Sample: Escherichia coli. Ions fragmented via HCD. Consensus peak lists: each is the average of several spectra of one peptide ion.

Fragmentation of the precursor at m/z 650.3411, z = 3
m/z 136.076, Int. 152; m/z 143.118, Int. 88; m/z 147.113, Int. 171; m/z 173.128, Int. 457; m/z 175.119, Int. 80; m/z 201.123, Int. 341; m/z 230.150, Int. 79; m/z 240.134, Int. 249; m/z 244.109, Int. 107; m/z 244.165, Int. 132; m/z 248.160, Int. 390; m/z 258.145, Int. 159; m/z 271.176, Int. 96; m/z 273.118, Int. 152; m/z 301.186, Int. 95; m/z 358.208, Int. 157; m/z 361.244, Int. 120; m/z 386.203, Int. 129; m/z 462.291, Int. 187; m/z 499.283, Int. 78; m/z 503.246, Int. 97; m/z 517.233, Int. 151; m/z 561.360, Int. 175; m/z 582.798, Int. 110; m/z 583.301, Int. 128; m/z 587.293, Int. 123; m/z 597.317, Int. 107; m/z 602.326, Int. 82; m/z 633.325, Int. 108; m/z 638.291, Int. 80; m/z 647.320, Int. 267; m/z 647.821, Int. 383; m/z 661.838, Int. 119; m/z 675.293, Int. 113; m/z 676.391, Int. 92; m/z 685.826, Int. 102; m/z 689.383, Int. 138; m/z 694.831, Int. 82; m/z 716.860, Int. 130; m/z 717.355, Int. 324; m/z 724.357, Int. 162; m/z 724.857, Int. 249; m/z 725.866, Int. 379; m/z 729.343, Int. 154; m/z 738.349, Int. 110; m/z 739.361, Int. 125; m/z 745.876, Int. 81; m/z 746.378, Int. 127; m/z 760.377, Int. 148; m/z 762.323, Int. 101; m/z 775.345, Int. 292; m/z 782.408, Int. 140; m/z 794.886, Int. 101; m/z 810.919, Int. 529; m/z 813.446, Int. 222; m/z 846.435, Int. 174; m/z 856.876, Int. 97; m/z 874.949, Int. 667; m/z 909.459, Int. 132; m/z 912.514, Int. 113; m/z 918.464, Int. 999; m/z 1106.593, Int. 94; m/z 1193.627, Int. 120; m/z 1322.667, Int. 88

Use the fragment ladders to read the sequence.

The uncharged mass of the precursor at m/z 650.3411 (3+) is 1948.001 Da.

y series from the C-terminal end, starting value H2O + H+ (19.018):
y1 147.113: +128.095 = K
y2 248.160: +101.047 = T
y3 361.244: +113.084 = L/I
y4 462.291: +101.047 = T
y5 561.360: +99.069 = V
y6 676.391: +115.031 = D
y7 813.446: +137.055 = H
y8 912.514: +99.068 = V
y ion 1106.593: +194.079 = a gap, perhaps G + H
y ion 1193.627: +87.034 = S
y ion 1322.667: +129.040 = E
Delta mass, final y ion to intact peptide (MH+): 626.34 = unidentified residues

From a start of one proton (1.007), the b ions read from the N-terminal end:
b2 201.123: +200.116 = a gap, perhaps L/I + S, or T + V
b3 258.145: +57.022 = G
b ion 386.203: +128.058 = a gap, perhaps Q, or A + G
b ion 499.283: +113.080 = L/I

Across the two ladders, b 499.283 to the complement of y 1322.667: 128.07 = Q

These singly charged ions give only part of the sequence: [200.116]G[128.058]LQES[194.079]VHDVTLTK. Mass does not tell L from I, so L stands for either.

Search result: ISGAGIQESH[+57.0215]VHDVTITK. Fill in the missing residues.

Gap 200.116 -> IS (200.116)
Gap 128.058 -> AG (128.059)
Gap 194.079 -> H[+57.0215] (194.080)
The peptide's calculated mass is 1948.001 Da.

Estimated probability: 99%
Fragment ions: 147.113 y1, 173.128 a2, 201.123 b2, 230.150 a3, 240.134 b3-H2O, 248.160 y2, 258.145 b3, 273.118 internal SGAG, 358.208 a5, 361.244 y3, 386.203 b5, 462.291 y4, 499.283 b6, 561.360 y5, 597.317 y10^2, 661.838 y11^2, 676.391 y6, 685.826 b13-H2O^2, 694.831 b13^2, 716.860 y12-H2O^2, 717.355 y12-NH3^2, 725.866 y12^2, 739.361 b8-NH3, 782.408 y13^2, 794.886 b15^2, 810.919 y14^2, 813.446 y7, 846.435 y15^2, 874.949 y16^2, 909.459 y17-H2O^2, 912.514 y8, 918.464 y17^2, 1106.593 y9, 1193.627 y10, 1322.667 y11